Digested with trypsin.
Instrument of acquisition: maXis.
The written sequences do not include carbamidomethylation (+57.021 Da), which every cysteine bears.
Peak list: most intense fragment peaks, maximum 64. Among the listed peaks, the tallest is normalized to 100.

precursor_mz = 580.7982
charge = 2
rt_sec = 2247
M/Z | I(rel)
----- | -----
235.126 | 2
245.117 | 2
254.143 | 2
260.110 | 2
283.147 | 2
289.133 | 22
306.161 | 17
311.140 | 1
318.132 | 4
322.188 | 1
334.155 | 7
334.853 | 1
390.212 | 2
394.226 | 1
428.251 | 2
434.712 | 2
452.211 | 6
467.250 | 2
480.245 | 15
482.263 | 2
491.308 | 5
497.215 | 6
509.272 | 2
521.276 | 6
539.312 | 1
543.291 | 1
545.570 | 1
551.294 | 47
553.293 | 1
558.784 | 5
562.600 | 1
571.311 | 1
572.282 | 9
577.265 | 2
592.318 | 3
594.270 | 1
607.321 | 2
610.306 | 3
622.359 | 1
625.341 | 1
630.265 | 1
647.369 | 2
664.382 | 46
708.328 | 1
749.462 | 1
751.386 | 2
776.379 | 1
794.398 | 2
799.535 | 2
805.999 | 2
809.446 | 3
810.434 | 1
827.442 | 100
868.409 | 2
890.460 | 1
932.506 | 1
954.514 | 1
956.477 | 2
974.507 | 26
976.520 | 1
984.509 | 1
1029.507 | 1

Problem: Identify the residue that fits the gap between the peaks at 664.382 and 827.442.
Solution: The gap amounts to 163.060; the matching residue is tyrosine (Y) at residue mass 163.063.

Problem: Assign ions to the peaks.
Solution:
* 322.188 = y2 +FR
* 551.294 = y5 +ASA
* 664.382 = y6 +I
* 827.442 = y7 +Y
* 974.507 = y8 +F
* 334.155 = b2 +WF
* 497.215 = b3 +Y
* 610.306 = b4 +I
* 306.161 = a2
* 572.282 = parent-NH3^2
* 283.147 = int. FY-CO
* 311.140 = int. FY

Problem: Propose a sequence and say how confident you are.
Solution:
- WFYIASAFR - very high

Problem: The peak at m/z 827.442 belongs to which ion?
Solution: Ion: y7. m/z: 827.442. Corresponds to the last 7 residues (YIASAFR), charge 1+.

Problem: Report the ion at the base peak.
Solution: It is y7 at m/z 827.442: the last 7 residues (YIASAFR), charge 1+.